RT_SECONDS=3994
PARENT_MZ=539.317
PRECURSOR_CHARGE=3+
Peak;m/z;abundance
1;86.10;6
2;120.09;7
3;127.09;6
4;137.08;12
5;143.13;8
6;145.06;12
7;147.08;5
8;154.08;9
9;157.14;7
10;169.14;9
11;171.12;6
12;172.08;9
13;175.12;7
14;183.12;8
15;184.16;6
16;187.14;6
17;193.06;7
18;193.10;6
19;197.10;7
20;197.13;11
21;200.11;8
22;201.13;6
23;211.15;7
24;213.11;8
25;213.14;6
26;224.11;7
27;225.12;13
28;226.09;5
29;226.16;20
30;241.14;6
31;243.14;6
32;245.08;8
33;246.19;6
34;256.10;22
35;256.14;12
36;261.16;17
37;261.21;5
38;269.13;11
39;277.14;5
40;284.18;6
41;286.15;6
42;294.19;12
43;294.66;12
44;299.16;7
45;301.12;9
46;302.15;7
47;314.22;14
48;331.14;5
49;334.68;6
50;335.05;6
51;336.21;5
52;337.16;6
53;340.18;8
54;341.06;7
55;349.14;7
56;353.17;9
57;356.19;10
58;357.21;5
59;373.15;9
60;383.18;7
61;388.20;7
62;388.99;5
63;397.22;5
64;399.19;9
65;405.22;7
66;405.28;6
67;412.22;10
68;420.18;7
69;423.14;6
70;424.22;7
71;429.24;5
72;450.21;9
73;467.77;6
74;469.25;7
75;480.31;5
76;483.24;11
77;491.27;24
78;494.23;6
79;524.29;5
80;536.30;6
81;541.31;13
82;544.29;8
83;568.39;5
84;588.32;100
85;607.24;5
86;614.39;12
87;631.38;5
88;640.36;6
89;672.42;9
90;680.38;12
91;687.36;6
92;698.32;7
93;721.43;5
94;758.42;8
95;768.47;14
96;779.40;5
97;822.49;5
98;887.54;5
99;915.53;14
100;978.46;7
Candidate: KLTATVPGFIPQSTR (90%)
Chemical formula: C73H122N20O21
Explained intensity: 24%
Cleavages seen: 6 of 14
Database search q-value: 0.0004
Residues the ladder does not order: K1-V6, P7-G8, Q12-T14
Ions assigned: y1 175.12 | y5-NH3++ 286.15 | y5++ 294.66 | int(PGF) 302.15 | y4 491.27 | y5 588.32 | b6 614.39 | int(PGFIPQ) 640.36 | b14++ 721.43 | b8 768.47 | a9 887.54 | b9 915.53

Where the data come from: Leptospira biflexa cell proteins separated by SDS-PAGE; lanes cut into sections, in-gel digested, analysed by LC-MS/MS on a Q Exactive. Recorded for this sample: organism: Leptospira biflexa; strain: serovar Patoc strain Patoc 1 (Paris); fraction: gel section 9. enzyme=trypsin. Spectra were acquired on Q Exactive.